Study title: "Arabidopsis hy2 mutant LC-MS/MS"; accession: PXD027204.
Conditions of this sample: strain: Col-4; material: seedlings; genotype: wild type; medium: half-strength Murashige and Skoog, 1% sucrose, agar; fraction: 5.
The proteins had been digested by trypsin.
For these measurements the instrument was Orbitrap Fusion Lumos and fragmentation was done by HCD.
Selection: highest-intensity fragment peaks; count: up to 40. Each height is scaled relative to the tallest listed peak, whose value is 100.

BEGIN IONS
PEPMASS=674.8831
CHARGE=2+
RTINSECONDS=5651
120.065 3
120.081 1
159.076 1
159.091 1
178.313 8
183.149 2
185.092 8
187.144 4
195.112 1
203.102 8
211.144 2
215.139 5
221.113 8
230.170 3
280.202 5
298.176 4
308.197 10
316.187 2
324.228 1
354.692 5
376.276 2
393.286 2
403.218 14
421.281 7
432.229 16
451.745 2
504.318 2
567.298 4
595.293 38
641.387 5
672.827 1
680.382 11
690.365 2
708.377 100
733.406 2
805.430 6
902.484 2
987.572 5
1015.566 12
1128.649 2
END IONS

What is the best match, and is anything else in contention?
(tmt)-SDYLPPILTT
Reliability: near certain

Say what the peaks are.
120.065: y1, 183.149: internal-LP-CO, 187.144: internal-LT-CO, 195.112: internal-PP, 203.102: y2-H2O, 211.144: internal-LP, 215.139: internal-LT, 221.113: y2, 230.170: cleaved tag, 308.197: internal-LPP, 316.187: y3-H2O, 324.228: internal-PIL, 421.281: internal-LPPI, 432.229: b2, 567.298: a3, 595.293: b3, 641.387: y6, 680.382: a4, 690.365: b4-H2O, 708.377: b4, 805.430: b5, 902.484: b6, 987.572: a7, 1015.566: b7, 1128.649: b8

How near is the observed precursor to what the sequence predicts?
Theoretical m/z = 674.8817, thus error = +2.1 ppm.

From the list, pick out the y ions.
y1, y2 and y6.

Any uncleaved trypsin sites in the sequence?
No missed cleavages.